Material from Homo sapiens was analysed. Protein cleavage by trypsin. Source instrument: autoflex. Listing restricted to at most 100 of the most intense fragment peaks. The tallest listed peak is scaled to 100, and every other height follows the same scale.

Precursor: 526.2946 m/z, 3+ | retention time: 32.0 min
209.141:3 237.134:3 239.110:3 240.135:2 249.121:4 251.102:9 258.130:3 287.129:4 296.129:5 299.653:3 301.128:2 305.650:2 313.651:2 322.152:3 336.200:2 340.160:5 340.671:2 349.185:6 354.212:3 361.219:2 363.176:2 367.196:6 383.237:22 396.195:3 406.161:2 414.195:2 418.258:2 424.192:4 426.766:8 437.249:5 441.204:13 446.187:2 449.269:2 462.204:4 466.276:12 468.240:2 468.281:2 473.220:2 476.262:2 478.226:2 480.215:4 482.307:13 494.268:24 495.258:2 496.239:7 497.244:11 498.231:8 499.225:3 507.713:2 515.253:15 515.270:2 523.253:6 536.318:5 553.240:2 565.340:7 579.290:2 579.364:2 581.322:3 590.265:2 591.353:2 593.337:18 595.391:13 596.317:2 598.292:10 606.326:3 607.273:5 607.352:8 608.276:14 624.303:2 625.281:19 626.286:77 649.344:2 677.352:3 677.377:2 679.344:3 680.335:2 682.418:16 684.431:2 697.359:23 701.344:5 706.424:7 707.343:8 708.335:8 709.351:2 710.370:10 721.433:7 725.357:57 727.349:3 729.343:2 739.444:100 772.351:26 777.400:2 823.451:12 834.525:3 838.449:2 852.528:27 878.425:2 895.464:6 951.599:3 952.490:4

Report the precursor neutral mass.
With 1.00728 as the proton mass, (m/z − 1.00728) × 3 = 1575.862 Da.

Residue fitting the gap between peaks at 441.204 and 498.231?
A difference of 57.027 is observed; it matches glycine (G), residue mass 57.021.

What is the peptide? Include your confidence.
TTHTGQVLGSLVHVK
Chance of being right: 99%

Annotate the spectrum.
{"internal VH-CO": 209.141, "internal VH": 237.134, "b6++": 313.651, "b3-H2O+": 322.152, "internal VHV": 336.200, "b3+": 340.160, "y7-H2O++": 361.219, "b7++": 363.176, "y3+": 383.237, "y8-NH3++": 418.258, "internal HTGQ": 424.192, "y8++": 426.766, "internal SLVH": 437.249, "b4+": 441.204, "b5-H2O+": 480.215, "y4+": 482.307, "b5+": 498.231, "y5+": 595.391, "a6+": 598.292, "b6-H2O+": 608.276, "b6+": 626.286, "y6+": 682.418, "a7+": 697.359, "b7-H2O+": 707.343, "b7-NH3+": 708.335, "y7-H2O+": 721.433, "b7+": 725.357, "y7+": 739.444, "y8-H2O+": 834.525, "b8+": 838.449, "y8+": 852.528, "b9-NH3+": 878.425, "b9+": 895.464, "y9+": 951.599}
Likely interfering peptide: DYFEEYGK (2+, m/z 525.72): y3+ 367.196, y4+ 496.239, y5+ 625.281, y6+ 772.351